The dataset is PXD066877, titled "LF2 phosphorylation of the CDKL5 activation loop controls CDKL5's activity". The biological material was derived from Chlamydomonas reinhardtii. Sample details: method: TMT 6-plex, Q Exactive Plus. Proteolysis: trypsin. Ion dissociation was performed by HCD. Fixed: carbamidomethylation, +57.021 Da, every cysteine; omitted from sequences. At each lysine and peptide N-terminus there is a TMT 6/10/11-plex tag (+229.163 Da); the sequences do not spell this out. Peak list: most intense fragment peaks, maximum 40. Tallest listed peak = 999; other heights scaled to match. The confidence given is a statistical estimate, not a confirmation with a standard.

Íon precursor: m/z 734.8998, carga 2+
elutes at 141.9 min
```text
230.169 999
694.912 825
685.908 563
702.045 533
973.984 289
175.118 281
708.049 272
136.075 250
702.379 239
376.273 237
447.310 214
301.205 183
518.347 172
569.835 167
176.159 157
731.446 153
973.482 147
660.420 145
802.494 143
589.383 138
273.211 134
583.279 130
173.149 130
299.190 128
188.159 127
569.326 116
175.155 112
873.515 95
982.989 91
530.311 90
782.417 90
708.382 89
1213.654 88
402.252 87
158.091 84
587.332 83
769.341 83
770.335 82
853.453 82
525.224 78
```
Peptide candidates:
1. S[Phospho]GAAAAAAAAAK (99%)
PTMs: phosphorylation on S1 | Theoretical neutral mass: 1467.7852 Da | Precursor error: -0.1 ppm | Intensity explained: 35% | Backbone bonds with an ion: 7 of 11 | Protein: SAM domain-containing protein (CHLRE_01g004550v5, A0A2K3E531) | Residues: 299-310
Peaks accounted for:
y1	376.273
y2	447.310
y3	518.347
y4	589.383
y5	660.420
y7	802.494
b3	525.224
b5-98	569.326
precursor-98(2+)	685.908
intact tag	230.169